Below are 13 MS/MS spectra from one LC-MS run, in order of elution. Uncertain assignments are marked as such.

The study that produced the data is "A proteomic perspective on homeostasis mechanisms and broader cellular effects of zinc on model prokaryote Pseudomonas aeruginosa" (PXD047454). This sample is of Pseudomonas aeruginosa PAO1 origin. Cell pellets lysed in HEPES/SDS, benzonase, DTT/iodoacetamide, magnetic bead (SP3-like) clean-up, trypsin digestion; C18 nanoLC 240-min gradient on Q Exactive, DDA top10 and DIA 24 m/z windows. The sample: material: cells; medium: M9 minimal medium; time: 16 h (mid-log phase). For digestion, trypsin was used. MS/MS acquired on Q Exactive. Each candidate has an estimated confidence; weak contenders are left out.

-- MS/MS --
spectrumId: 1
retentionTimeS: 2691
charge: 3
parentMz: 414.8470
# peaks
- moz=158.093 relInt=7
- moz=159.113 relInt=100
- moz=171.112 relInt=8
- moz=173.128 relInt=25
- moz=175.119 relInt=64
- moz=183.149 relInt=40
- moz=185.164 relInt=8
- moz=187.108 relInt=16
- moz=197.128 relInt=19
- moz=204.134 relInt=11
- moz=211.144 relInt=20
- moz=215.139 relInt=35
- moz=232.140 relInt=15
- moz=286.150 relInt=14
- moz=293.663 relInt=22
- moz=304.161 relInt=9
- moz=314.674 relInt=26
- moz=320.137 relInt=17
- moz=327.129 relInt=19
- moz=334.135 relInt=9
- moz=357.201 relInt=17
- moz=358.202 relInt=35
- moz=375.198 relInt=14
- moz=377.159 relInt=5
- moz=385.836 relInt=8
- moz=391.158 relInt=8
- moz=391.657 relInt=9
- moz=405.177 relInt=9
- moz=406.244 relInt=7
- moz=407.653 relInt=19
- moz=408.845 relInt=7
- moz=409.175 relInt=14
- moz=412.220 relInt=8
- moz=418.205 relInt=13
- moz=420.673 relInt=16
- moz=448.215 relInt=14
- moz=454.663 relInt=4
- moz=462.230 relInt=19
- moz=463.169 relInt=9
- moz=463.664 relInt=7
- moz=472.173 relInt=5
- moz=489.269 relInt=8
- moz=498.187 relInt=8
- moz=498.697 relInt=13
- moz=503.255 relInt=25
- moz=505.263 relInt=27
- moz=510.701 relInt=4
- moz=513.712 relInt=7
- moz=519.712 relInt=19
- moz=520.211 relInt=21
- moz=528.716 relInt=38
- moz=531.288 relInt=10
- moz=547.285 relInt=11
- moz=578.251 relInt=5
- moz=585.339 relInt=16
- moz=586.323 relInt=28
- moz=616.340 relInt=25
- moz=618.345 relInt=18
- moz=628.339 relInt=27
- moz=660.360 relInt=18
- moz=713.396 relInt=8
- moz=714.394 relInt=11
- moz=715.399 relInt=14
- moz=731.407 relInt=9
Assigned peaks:
| m/z | ion |
|---|---|
| 175.119 | y1 +R |
| 304.161 | y2 +E |
| 375.198 | y3 +A |
| 462.230 | y4 +S |
| 407.653 | y7²⁺ +AE(ca)N |
| 472.173 | y8²⁺ +E |
| 528.716 | y9²⁺ +L |
| 578.251 | y10²⁺ +V |
| 385.836 | y10³⁺ |
| 187.108 | b2 +SV |
| 158.093 | y1-NH3 |
| 286.150 | y2-H2O |
| 463.169 | y8-H2O²⁺ |
| 463.664 | y8-NH3²⁺ |
| 519.712 | y9-H2O²⁺ |
| 159.113 | a2 |
| 408.845 | prec-H2O³⁺ |
| 409.175 | prec-NH3³⁺ |
| 520.211 | y9-H2O²⁺ M+1 |
Call: SVLEAENSAER, carrying a calcium ion in place of two protons (+37.947 Da) at an undetermined site
Confidence: 90%

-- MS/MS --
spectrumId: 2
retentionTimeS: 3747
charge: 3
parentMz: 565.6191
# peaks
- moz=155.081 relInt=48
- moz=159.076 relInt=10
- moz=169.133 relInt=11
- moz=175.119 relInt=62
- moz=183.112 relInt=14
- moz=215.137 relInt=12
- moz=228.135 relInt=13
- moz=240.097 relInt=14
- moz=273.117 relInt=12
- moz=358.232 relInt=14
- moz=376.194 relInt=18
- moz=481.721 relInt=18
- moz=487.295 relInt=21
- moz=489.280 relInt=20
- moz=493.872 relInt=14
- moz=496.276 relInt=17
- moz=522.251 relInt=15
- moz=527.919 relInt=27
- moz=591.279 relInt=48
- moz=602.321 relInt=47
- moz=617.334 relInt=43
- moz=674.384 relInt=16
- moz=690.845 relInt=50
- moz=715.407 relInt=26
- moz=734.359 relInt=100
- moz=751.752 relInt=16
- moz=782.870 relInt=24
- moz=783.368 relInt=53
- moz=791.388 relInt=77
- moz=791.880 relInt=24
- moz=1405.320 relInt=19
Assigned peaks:
| m/z | ion |
|---|---|
| 175.119 | y1 +R |
| 376.194 | y3 +SN |
| 489.280 | y4 +I |
| 617.334 | y5 +Q |
| 591.279 | y11²⁺ |
| 690.845 | y13²⁺ +AK |
| 734.359 | y14²⁺ +S |
| 791.388 | y15²⁺ +N |
| 228.135 | b2 +IN |
| 782.870 | y15-NH3²⁺ |
| 159.076 | int SA |
| 273.117 | int NSA |
Call: INSAKDDAAGLQISNR with a sodium ion in place of a proton (+21.982 Da); the site is not settled
Confidence: 90%

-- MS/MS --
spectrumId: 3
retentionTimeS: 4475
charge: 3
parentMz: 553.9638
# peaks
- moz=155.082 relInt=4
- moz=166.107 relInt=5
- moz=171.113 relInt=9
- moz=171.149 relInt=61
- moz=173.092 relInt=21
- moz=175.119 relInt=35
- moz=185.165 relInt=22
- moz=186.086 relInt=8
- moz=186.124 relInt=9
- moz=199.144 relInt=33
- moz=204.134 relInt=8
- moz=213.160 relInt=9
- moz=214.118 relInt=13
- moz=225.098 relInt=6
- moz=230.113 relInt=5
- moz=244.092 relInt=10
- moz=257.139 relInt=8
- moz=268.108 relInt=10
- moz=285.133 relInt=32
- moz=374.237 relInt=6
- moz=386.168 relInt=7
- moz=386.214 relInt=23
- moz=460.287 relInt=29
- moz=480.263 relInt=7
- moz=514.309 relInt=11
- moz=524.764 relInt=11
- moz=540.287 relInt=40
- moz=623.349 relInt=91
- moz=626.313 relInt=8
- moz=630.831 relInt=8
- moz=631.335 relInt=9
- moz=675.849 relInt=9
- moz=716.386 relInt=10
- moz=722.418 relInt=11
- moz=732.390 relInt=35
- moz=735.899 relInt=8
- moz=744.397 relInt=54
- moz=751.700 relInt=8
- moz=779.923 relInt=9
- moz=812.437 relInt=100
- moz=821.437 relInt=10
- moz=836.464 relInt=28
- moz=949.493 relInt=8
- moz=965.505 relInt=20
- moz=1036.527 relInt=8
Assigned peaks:
| m/z | ion |
|---|---|
| 175.119 | y1 +R |
| 386.214 | y3 +PN |
| 514.309 | y4 +K |
| 524.764 | y10²⁺ |
| 630.831 | y12²⁺ +VL |
| 744.397 | y15²⁺ +GGI |
| 779.923 | y16²⁺ +A |
| 173.092 | b2 +TA |
| 230.113 | b3 +G |
| 155.082 | b2-H2O |
| 186.086 | int AGG |
| 631.335 | y12²⁺ M+1 |
Call: TAGGIVLPGSAAEKPNR and a sodium ion in place of a proton (+21.982 Da), position not fixed by the fragments
Confidence: 90%

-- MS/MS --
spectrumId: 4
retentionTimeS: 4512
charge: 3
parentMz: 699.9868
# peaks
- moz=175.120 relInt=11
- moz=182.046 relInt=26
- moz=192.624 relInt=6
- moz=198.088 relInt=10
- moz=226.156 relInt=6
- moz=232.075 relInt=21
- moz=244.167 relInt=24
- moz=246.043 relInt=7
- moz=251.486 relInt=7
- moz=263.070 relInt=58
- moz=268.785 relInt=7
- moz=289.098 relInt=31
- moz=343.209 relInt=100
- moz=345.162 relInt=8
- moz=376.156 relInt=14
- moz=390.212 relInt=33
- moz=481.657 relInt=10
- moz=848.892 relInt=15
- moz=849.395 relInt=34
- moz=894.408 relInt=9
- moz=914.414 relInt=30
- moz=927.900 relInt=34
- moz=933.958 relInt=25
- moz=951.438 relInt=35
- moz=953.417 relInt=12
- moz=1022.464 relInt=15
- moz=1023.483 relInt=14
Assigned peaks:
| m/z | ion |
|---|---|
| 244.167 | y2 +PK |
| 951.438 | y8 |
| 848.892 | y15²⁺ |
| 933.958 | y17²⁺ +GL |
| 232.075 | b2 +AC(cam) |
| 289.098 | b3 +G |
| 927.900 | b17²⁺ |
| 226.156 | y2-H2O |
Call: AC(cam)GLPEGQGVRPGTYC(cam)EPK + a sodium ion in place of a proton (+21.982 Da) (site open)
Confidence: 40%

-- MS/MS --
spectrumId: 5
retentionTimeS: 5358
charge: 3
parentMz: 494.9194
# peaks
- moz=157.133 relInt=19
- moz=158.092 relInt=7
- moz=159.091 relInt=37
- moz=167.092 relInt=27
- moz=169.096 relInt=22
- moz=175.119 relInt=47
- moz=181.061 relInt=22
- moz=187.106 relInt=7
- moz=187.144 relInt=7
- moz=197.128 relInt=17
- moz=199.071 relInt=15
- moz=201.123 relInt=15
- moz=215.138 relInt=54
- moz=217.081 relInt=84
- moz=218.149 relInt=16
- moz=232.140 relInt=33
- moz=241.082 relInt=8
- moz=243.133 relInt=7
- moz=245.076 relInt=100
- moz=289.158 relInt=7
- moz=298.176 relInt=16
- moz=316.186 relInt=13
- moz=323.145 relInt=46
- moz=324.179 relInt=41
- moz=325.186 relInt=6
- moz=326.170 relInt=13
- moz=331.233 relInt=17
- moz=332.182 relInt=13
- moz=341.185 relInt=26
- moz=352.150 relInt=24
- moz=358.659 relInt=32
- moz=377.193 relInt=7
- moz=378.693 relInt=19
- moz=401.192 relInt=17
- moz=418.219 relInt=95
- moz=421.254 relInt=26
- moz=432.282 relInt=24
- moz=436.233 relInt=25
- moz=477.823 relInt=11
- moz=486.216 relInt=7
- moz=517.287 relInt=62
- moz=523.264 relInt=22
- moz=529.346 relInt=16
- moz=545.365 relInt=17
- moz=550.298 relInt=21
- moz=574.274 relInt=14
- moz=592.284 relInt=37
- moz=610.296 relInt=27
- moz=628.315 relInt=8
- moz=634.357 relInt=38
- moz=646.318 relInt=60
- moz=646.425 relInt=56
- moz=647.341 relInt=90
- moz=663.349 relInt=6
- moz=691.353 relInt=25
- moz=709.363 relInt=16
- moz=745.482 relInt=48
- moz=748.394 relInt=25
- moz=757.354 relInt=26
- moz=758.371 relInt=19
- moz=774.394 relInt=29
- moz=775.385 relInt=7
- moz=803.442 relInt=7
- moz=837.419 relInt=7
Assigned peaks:
| m/z | ion |
|---|---|
| 175.119 | y1 +R |
| 232.140 | y2 +G |
| 418.219 | y3 +W |
| 517.287 | y4 +V |
| 774.394 | y6 +QE |
| 323.145 | b3 +AGH(cam) |
| 436.233 | b4 +I |
| 523.264 | b5 +S |
| 610.296 | b6 +S |
| 709.363 | b7 +V |
| 837.419 | b8 +Q |
| 158.092 | y1-NH3 |
| 401.192 | y3-NH3 |
| 628.315 | y5-H2O |
| 757.354 | y6-NH3 |
| 378.693 | y6-H2O²⁺ |
| 592.284 | b6-H2O |
| 691.353 | b7-H2O |
| 159.091 | imm. W |
Call: AGH(cam)ISSVQEVWGR
Confidence: 60%
Other contenders: (cam)-AGHISSVQEVWGR [15%]

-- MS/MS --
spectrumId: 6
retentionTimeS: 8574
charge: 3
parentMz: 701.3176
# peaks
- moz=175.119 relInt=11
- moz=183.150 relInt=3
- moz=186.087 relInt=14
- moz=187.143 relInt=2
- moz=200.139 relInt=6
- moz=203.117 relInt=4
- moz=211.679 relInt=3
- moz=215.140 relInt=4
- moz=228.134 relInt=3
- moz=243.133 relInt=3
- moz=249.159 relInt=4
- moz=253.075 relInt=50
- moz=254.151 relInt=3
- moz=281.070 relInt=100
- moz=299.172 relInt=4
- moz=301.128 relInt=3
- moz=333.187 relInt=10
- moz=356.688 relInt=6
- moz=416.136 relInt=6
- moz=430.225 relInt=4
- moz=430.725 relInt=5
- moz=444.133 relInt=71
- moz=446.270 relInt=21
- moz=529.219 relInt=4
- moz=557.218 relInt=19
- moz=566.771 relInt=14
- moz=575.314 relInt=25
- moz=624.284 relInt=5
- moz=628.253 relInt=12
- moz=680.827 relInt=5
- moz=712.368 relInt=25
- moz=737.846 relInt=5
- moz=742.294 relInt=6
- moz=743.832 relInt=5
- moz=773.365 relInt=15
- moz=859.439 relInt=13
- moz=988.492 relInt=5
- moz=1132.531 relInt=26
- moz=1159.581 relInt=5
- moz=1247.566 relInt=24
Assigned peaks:
| m/z | ion |
|---|---|
| 175.119 | y1 +R |
| 333.187 | y3 +AS |
| 446.270 | y4 +L |
| 575.314 | y5 +E |
| 712.368 | y6 +H |
| 356.688 | y6²⁺ |
| 859.439 | y7 +F |
| 430.225 | y7²⁺ |
| 1132.531 | y10 +GSE |
| 566.771 | y10²⁺ |
| 1247.566 | y11 +D |
| 624.284 | y11²⁺ |
| 680.827 | y12²⁺ +I |
| 737.846 | y13²⁺ +N |
| 773.365 | y14²⁺ +A |
| 281.070 | b2 +C(pyrocam)H |
| 444.133 | b3 +Y |
| 557.218 | b4 +L |
| 628.253 | b5 +A |
| 742.294 | b6 +N |
| 253.075 | a2 |
| 416.136 | a3 |
| 529.219 | a4 |
| 186.087 | int AN |
| 200.139 | int NI-CO |
| 215.140 | int EL-CO |
| 228.134 | int NI |
| 243.133 | int EL |
| 299.172 | int LAN |
| 301.128 | int HY |
| 430.725 | y7²⁺ M+1 |
Call: C(pyrocam)HYLANIDGSEFHELASR
Confidence: 75%

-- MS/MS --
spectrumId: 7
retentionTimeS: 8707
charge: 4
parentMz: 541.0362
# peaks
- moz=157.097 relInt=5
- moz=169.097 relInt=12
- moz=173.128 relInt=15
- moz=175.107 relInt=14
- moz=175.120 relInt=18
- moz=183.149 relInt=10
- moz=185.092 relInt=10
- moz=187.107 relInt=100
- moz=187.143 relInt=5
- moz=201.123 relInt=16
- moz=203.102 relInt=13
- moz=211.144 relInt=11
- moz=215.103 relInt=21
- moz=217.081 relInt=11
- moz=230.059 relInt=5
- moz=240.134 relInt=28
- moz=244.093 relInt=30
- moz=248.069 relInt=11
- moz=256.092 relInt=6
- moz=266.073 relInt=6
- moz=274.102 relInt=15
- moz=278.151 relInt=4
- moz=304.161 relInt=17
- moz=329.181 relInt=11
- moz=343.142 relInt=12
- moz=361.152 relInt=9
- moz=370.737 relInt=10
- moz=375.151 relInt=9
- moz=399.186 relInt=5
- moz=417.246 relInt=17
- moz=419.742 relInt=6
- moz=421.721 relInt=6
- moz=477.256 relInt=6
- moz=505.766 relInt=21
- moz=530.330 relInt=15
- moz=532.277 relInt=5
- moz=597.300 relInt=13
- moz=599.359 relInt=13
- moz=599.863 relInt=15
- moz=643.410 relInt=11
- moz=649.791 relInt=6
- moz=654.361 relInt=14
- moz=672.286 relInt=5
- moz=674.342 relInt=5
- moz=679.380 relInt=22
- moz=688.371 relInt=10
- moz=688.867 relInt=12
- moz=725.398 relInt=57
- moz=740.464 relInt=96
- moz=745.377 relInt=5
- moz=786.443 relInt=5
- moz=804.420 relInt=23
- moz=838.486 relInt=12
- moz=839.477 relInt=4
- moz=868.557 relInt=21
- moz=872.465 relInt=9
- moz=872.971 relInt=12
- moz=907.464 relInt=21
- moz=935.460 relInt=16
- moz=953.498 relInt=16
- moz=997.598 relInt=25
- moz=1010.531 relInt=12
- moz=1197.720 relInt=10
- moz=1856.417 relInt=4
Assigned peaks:
| m/z | ion |
|---|---|
| 175.120 | y1 +R |
| 304.161 | y2 +E |
| 417.246 | y3 +L |
| 530.330 | y4 +I |
| 643.410 | y5 +I |
| 740.464 | y6 +P |
| 370.737 | y6²⁺ |
| 868.557 | y7 +K |
| 997.598 | y8 +E |
| 1197.720 | y10 +SI |
| 599.359 | y10²⁺ |
| 679.380 | y11²⁺ +C(cam) |
| 786.443 | y13²⁺ +TL |
| 872.465 | y15²⁺ +GD |
| 215.103 | b2 +DV |
| 399.186 | b4-H2O |
| 672.286 | b7-H2O |
| 187.107 | a2 |
| 173.128 | int VT-CO |
| 175.107 | int TT-CO |
| 183.149 | int PI-CO |
| 185.092 | int TT-H2O |
| 201.123 | int VT |
| 203.102 | int TT |
| 211.144 | int PI |
| 217.081 | int DT |
| 230.059 | int C(cam)S-H2O |
| 248.069 | int C(cam)S |
| 256.092 | int TGD-H2O |
| 274.102 | int TGD |
| 343.142 | int LC(cam)S-H2O |
| 361.152 | int LC(cam)S |
| 375.151 | int TTGD |
| 599.863 | y10²⁺ M+1 |
| 872.971 | y15²⁺ M+1 |
Call: DVTTGDTLC(cam)SIEKPIILER selected as M+1
Confidence: 99%

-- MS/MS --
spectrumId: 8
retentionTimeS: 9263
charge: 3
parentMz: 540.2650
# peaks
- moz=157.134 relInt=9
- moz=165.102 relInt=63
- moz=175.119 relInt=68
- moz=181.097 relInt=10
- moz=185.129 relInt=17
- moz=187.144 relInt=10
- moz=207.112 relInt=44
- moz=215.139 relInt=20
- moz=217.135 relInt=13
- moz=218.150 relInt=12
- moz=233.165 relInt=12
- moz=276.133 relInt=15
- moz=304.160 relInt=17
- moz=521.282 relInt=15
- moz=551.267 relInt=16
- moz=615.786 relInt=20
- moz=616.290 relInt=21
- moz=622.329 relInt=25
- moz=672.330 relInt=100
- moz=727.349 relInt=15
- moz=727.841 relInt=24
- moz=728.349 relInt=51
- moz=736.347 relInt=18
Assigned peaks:
| m/z | ion |
|---|---|
| 175.119 | y1 +R |
| 521.282 | y4 +AFQ |
| 622.329 | y5 +T |
| 551.267 | y9²⁺ |
| 615.786 | y10²⁺ +E |
| 672.330 | y11²⁺ +I |
| 276.133 | b2 +FQ |
| 727.349 | y12-H2O²⁺ |
| 727.841 | y12-NH3²⁺ |
| 616.290 | y10²⁺ M+1 |
Call: FQIESQIETAFQR + a sodium ion in place of a proton (+21.982 Da) (site open)
Confidence: 90%

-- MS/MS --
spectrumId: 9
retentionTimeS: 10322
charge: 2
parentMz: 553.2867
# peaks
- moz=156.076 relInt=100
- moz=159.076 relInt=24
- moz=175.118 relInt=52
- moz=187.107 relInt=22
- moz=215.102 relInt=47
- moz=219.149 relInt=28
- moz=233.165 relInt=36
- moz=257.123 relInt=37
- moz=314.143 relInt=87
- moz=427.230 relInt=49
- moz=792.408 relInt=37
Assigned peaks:
| m/z | ion |
|---|---|
| 156.076 | y1 +H |
| 257.123 | y2 +T |
| 314.143 | y3 +G |
| 427.230 | y4 +I |
| 792.408 | y7 +FAF |
| 215.102 | b2 +VD |
| 187.107 | a2 |
| 159.076 | int GT |
Call: VDVFAFIGTH
Confidence: 99%

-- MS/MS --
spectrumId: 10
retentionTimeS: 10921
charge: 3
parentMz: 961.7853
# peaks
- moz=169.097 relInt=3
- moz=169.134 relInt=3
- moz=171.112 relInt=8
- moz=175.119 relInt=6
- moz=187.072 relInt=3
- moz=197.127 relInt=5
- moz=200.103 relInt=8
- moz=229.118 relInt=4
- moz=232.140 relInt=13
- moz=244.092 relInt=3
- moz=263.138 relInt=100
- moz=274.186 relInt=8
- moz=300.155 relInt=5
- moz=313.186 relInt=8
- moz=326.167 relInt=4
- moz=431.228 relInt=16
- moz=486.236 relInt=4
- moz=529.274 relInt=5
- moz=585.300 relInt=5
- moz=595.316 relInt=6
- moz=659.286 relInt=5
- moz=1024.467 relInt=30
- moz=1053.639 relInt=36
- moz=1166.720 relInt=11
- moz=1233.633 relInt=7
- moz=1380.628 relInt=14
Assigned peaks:
| m/z | ion |
|---|---|
| 175.119 | y1 +R |
| 232.140 | y2 +G |
| 595.316 | y5 +TYV |
| 1024.467 | y9 |
| 1380.628 | y13 |
| 171.112 | b2 +GI |
| 300.155 | b3 +E |
| 486.236 | b4 +W |
| 585.300 | b5 +V |
| 244.092 | int GEG |
Call: GIEWVGEGDYPTVVGDALGQDETYVGR selected as M+1
Confidence: 90%

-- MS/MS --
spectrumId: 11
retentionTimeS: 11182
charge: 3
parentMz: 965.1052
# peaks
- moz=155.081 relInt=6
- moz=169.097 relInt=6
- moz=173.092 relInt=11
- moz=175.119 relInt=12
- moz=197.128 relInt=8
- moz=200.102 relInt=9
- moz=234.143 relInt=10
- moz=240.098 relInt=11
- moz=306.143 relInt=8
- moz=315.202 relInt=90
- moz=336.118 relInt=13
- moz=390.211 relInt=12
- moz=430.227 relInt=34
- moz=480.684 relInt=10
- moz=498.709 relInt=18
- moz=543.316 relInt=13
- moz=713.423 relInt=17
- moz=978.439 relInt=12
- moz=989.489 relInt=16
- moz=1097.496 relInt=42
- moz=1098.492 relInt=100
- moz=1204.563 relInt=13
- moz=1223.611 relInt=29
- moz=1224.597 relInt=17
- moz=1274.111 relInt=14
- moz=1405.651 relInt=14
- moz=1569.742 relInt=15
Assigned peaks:
| m/z | ion |
|---|---|
| 315.202 | y3 +PAK |
| 430.227 | y4 +D |
| 543.316 | y5 +L |
| 713.423 | y7 +GI |
| 989.489 | y9 +EM(ox) |
| 1405.651 | y13 |
| 336.118 | int YGD |
Call: QGSGNYGFN(deam)AATGVYGDMIEM(ox)GILDPAK
Confidence: 25%
Other contenders: QGSGN(deam)YGFNAATGVYGDMIEM(ox)GILDPAK [25%]; Q(deam)GSGNYGFNAATGVYGDMIEM(ox)GILDPAK [5%]

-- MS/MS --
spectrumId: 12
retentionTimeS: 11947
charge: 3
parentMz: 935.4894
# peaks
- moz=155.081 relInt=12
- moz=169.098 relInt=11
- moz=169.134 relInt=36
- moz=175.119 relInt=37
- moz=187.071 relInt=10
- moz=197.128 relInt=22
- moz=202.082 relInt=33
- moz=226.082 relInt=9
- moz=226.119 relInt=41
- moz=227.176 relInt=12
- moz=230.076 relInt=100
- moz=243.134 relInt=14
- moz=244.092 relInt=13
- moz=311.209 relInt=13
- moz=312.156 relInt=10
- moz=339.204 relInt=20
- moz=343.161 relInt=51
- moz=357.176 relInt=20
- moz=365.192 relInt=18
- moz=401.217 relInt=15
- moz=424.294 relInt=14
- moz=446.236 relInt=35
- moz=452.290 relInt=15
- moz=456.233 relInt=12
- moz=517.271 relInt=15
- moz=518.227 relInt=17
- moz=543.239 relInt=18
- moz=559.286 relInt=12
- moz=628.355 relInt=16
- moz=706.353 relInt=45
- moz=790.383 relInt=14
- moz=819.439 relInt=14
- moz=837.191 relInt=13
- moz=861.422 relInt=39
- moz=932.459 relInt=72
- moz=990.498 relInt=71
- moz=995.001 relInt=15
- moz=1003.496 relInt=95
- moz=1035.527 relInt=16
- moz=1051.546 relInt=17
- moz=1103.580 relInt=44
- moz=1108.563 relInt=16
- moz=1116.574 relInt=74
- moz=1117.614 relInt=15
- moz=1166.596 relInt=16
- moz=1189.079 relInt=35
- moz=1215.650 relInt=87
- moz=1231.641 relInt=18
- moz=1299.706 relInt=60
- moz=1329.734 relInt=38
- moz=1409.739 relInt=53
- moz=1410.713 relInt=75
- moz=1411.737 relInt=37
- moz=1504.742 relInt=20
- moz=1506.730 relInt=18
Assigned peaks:
| m/z | ion |
|---|---|
| 175.119 | y1 +R |
| 401.217 | y3 +PE |
| 559.286 | y5 +GT |
| 706.353 | y6 +F |
| 819.439 | y7 +L |
| 990.498 | y9 +GN |
| 1103.580 | y10 +L |
| 1299.706 | y12 +PV |
| 155.081 | b2 +GP |
| 226.119 | b3 +A |
| 339.204 | b4 +L |
| 452.290 | b5 +L |
| 1504.742 | b14 |
| 311.209 | a4 |
| 424.294 | a5 |
| 518.227 | int PTGFD |
Call: GPALLFEKPTGFDMPVLGNLFGTPER selected as M+1
Confidence: 90%

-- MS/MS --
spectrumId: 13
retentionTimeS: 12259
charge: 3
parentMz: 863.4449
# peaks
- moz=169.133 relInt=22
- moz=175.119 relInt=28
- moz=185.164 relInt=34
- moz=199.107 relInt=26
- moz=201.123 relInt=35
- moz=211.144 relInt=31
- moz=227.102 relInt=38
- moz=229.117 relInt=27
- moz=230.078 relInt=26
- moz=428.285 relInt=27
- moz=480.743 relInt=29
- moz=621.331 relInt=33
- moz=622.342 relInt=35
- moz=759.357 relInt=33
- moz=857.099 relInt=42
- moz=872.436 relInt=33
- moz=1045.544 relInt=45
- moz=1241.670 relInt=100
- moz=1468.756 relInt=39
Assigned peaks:
| m/z | ion |
|---|---|
| 175.119 | y1 +R |
| 1045.544 | y9 |
| 1241.670 | y11 +PV |
| 621.331 | y11²⁺ |
| 759.357 | b8 |
| 872.436 | b9 +I |
| 857.099 | prec-H2O³⁺ |
| 199.107 | int PE-CO |
| 201.123 | int LS |
| 227.102 | int PE |
| 229.117 | int VE |
Call: TGEEASALITFPEPVEDALLSLER selected as M+1
Confidence: 60%